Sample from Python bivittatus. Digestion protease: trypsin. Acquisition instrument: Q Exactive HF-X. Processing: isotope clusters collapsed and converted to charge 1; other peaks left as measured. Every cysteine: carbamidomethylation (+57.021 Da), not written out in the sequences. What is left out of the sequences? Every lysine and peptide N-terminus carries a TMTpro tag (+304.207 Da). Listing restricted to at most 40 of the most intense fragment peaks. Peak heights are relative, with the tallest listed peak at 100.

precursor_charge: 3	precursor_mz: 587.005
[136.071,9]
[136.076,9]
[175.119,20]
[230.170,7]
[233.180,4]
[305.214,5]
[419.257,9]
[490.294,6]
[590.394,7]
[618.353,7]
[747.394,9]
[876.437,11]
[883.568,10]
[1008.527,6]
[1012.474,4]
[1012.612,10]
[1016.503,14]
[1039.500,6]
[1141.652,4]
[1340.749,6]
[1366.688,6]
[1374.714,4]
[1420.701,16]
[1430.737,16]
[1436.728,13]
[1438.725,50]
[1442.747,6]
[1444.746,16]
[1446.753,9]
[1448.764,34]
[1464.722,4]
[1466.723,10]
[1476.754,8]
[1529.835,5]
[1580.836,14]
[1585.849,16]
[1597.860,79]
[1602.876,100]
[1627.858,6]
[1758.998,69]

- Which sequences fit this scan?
  NAQEEYIKR
Match confidence: very high
Also possible: -

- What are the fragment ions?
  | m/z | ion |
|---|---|
| 136.076 | immonium Y |
| 175.119 | y1 |
| 305.214 | whole tag |
| 419.257 | b1 |
| 490.294 | b2 |
| 590.394 | y2-17 |
| 618.353 | b3 |
| 747.394 | b4 |
| 876.437 | b5 |
| 883.568 | y4 |
| 1012.612 | y5 |
| 1039.500 | b6 |
| 1141.652 | y6 |
| 1340.749 | y8 |
| 1758.998 | parent |